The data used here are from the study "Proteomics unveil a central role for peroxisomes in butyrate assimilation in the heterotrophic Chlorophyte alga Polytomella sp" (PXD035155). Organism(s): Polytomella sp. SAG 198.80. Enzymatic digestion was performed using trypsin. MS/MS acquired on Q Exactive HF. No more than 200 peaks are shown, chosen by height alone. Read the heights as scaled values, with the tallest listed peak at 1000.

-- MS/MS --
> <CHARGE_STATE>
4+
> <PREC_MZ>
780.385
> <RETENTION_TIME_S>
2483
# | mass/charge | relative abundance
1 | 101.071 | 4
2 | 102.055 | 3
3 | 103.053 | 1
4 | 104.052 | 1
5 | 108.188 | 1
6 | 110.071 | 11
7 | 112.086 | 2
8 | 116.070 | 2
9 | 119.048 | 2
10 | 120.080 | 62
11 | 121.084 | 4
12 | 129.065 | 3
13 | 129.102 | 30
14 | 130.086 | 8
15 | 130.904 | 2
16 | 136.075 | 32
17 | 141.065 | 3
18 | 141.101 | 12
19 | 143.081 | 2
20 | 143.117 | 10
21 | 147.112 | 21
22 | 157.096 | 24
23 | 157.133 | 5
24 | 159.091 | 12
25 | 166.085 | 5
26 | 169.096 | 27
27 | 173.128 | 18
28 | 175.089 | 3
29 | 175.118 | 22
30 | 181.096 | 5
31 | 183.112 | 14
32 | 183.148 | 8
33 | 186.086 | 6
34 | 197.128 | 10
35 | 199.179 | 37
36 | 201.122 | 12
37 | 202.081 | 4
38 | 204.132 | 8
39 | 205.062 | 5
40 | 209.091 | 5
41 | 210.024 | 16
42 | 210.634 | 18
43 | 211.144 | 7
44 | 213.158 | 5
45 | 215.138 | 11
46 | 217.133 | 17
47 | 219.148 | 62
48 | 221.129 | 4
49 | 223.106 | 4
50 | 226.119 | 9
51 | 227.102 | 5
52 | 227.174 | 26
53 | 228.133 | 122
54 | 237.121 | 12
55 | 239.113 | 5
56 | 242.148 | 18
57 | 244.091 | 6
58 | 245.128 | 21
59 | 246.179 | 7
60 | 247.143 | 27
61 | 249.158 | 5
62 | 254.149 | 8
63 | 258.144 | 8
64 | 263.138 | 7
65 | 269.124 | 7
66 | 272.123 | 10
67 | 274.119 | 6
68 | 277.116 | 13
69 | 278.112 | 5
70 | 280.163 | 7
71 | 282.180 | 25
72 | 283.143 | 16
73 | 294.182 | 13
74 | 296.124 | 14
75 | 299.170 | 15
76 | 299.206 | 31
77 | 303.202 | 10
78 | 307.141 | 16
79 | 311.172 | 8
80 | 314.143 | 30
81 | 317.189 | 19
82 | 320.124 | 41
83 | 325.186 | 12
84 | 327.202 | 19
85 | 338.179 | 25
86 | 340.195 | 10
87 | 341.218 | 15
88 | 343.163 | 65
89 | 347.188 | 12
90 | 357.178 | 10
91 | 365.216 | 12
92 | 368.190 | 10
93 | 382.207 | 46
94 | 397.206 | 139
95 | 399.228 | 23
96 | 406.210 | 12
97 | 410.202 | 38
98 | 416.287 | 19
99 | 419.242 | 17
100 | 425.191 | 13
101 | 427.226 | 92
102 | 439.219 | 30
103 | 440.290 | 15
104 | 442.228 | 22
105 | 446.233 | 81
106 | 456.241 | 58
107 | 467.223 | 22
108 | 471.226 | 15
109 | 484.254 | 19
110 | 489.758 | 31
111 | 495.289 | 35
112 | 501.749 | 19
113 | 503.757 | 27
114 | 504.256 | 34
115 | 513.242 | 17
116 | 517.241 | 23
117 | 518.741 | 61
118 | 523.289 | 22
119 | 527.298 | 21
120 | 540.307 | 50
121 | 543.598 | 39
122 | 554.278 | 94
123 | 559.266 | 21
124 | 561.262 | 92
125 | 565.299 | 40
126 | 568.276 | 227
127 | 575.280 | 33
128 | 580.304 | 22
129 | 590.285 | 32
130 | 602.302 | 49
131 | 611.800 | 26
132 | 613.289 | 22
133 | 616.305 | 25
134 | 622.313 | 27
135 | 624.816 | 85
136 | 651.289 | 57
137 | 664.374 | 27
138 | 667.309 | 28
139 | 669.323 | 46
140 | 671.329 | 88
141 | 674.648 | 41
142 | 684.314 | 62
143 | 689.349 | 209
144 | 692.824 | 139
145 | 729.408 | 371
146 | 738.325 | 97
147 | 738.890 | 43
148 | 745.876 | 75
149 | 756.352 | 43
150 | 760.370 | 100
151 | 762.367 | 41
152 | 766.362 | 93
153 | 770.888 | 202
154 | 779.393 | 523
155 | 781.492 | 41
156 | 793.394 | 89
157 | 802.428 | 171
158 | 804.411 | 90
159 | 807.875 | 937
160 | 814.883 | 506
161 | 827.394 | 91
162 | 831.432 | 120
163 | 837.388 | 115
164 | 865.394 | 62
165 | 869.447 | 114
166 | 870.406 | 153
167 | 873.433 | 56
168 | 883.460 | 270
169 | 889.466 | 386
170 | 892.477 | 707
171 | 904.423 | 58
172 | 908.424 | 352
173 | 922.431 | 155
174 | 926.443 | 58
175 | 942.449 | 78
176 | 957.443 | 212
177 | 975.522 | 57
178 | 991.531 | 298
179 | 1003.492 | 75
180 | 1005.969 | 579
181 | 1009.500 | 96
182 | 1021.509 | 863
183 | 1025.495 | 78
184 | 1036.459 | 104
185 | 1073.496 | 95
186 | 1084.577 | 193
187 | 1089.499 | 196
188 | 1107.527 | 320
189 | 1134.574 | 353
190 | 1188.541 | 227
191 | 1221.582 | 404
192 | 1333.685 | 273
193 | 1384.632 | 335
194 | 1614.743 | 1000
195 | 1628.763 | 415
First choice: VFEGVHLSHEIIEPFYNSMSIKDEAAR [0.99]
Elemental formula: C140H212N36O43S | Intensity explained: 29%
Explained peaks:
y1 +R	175.12
y3 +AA	317.19
y4 +E	446.23
y5 +D	561.26
y6 +K	689.35
y7 +I	802.43
y8 +S	889.47
y10 +SM	1107.53
y10²⁺	554.28
y11 +N	1221.58
y12 +Y	1384.63
y12²⁺	692.82
y13²⁺ +F	766.36
y14 +P	1628.76
y14²⁺	814.88
y14³⁺	543.60
b2 +VF	247.14
b6	669.32
b8 +LS	869.45
b9²⁺ +H	503.76
b10²⁺ +E	568.28
b11²⁺ +I	624.82
b13²⁺ +IE	745.88
b17³⁺	671.33
y5-H2O²⁺	272.12
y9-NH3	1003.49
y9-H2O²⁺	501.75
y11-H2O²⁺	602.30
y12-NH3²⁺	684.31
y15-H2O²⁺	870.41
b10-H2O²⁺	559.27
a2	219.15
internal HLS	338.18
internal LSHE	467.22
imm E	102.06
imm M	104.05
imm H	110.07
imm R-NH3	112.09
imm F	120.08
imm Y	136.08
imm F isotope	121.08
b9²⁺ isotope	504.26